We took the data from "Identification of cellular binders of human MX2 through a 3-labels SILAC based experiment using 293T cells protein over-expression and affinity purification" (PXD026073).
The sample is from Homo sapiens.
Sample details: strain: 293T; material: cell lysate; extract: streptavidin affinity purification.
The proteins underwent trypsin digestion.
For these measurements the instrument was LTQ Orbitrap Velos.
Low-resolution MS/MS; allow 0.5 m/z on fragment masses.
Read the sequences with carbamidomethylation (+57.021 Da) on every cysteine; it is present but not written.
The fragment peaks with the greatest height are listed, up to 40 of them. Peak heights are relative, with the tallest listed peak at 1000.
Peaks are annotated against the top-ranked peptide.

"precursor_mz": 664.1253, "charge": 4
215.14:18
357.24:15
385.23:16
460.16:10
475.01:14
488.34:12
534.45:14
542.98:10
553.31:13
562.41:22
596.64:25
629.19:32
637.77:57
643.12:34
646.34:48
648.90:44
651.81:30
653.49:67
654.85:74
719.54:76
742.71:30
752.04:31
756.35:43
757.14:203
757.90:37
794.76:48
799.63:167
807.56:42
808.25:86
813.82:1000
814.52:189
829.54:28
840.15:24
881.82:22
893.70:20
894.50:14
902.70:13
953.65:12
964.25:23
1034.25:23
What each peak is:
m/z 814.52: y7
m/z 752.04: y13²⁺
m/z 964.25: y17²⁺
m/z 643.12: y17³⁺
m/z 757.14: y20³⁺
m/z 813.82: y22³⁺
m/z 215.14: b2
m/z 1034.25: b19²⁺
m/z 807.56: b8-NH3
m/z 808.25: y22-NH3³⁺ or y22-H2O³⁺
Match: TIGILTKPDLVDK(carb)GTEDKVVDVVR
Probability correct: 0.25
Could also be: TIGILTK(carb)PDLVDKGTEDKVVDVVR (0.05)
The doubt is over which residue is modified.